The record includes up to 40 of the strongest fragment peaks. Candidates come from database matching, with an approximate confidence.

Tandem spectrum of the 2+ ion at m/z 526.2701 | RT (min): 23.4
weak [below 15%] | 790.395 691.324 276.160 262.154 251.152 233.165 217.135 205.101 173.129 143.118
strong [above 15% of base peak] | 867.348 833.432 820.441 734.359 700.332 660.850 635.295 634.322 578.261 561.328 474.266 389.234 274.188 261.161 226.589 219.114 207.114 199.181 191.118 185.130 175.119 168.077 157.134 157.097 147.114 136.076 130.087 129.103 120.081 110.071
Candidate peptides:
1. AFVVEETEK, confident
Formula: C47H74N10O17 | Share of listed intensity explained: 40% | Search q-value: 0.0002 | Organism: Arabidopsis thaliana | Measured neutral mass: 1050.526 Da | Order not fixed by the main ion series: A1-F2, E5-T7
Peaks accounted for: 120.081 is immonium F, 191.118 is a(2), 129.103 is y(1)-H2O, 734.359 is y(6), 219.114 is b(2), 833.432 is y(7), 147.114 is y(1), 130.087 is y(1)-NH3, 635.295 is y(5), 276.160 is y(2)

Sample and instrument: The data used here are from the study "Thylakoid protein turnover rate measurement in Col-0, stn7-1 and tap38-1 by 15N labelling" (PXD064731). Sample species: Arabidopsis thaliana. Enzymatic digestion was performed using trypsin. Run on Orbitrap Exploris 240, fragmented with HCD.